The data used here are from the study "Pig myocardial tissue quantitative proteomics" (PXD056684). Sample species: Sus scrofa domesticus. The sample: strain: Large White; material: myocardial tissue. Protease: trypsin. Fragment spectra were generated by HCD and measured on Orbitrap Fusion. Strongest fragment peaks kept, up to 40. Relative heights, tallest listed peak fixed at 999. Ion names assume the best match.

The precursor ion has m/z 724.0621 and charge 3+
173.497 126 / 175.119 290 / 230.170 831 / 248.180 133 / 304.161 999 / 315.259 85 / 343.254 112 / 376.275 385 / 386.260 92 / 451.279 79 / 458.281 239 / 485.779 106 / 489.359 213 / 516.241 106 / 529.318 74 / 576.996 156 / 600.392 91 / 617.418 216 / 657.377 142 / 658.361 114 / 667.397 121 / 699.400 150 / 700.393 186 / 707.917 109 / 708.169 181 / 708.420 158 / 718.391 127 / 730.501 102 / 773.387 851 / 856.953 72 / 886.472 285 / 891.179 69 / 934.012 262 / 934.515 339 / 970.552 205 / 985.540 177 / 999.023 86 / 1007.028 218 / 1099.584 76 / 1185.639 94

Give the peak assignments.
y1 +R 175.119
y2 +E 304.161
y4 +PD 516.241
y6 +PK[TMT6plex] 970.552
y6^2 485.779
y8 +NT 1185.639
y10^2 +IV 699.400
y13^2 +AED 856.953
b1 +[TMT6plex]-L 343.254
b2 +D 458.281
b3 +A 529.318
b4 +E 658.361
b5 +D 773.387
b6 +I 886.472
b7 +V 985.540
b8 +N 1099.584
b13^2 934.012
a1 315.259
precursor-NH3^3 718.391
internal-PK[TMT6plex]PD 667.397
cleaved tag 230.170
b13^2 13C 934.515

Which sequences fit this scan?
[TMT6plex]-LDAEDIVNTPK[TMT6plex]PDER
Chance of being right: 0.99